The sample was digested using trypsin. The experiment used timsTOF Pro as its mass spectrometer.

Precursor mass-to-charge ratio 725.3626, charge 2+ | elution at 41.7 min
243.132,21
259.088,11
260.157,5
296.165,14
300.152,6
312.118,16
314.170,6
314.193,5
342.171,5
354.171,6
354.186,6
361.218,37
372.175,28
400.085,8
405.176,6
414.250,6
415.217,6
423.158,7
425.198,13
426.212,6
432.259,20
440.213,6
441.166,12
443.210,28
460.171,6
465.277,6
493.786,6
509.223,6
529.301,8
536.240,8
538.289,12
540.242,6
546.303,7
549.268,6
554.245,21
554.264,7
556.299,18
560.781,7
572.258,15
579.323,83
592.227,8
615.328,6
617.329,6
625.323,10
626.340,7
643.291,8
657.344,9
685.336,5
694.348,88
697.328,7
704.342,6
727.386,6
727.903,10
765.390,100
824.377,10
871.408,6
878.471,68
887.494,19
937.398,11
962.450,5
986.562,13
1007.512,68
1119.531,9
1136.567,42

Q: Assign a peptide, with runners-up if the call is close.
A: EALEELADFAVSR
Certainty: 99%

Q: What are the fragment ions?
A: 361.218 is y(3), 432.259 is y(4), 579.323 is y(5), 694.348 is y(6), 765.390 is y(7), 878.471 is y(8), 1007.512 is y(9), 1136.567 is y(10), 625.323 is y(11)++, 314.170 is b(3), 443.210 is b(4), 572.258 is b(5), 685.336 is b(6), 871.408 is b(8), 414.250 is y(4)-H2O, 1119.531 is y(10)-NH3, 296.165 is b(3)-H2O, 425.198 is b(4)-H2O, 554.245 is b(5)-H2O, 415.217 is a(4), 657.344 is a(6), 243.132 is internal LE, 300.152 is internal LAD, 372.175 is internal LEE, 405.176 is internal ADFA

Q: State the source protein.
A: Octaprenyl diphosphate synthase (CCNA_02198, A0A0H3C986), residues 322 to 334.

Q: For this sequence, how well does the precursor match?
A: That is an error of -2.8 ppm, since the calculated m/z is 725.3646.

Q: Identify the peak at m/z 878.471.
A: For m/z 878.471, the assignment is y(8): the last 8 residues (LADFAVSR), charge 1+.